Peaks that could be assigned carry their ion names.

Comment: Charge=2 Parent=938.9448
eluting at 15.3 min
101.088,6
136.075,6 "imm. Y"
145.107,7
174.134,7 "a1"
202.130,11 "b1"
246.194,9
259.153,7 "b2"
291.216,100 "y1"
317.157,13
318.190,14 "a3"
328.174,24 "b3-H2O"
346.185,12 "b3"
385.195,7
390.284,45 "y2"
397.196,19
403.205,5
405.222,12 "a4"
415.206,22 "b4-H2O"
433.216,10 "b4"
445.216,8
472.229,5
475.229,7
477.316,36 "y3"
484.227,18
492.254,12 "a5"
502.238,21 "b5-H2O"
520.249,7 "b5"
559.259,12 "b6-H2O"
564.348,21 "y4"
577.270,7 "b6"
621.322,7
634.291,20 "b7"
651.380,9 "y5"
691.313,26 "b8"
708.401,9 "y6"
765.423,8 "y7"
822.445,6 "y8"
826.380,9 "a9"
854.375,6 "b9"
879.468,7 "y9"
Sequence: [iTRAQ4plex]-GGSSSGGGYGSGGGGSSSVK[iTRAQ4plex]
P(correct): 0.99
Modified residues: an iTRAQ 4-plex tag on the N-terminus and an iTRAQ 4-plex tag on K20
Formula: C69[13C]6H121N23[15N]2O31
Calculated mass: 1875.8802 Da
Backbone bonds with an ion: 18 of 19
Protein match: Keratin, type II cytoskeletal 2 epidermal (KRT2, P35908)
Residues: 604-623
Species: Homo sapiens
Measured neutral mass: 1875.875 Da

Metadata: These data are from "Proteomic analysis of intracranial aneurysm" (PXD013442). The sample analysed here came from Homo sapiens. Conditions of this sample: material: brain vessel tissue; groups in itraq mix: control and three intracranial aneurysm subgroups (pooled). The proteins underwent trypsin digestion. Instrument: LTQ Orbitrap (fragmentation by HCD).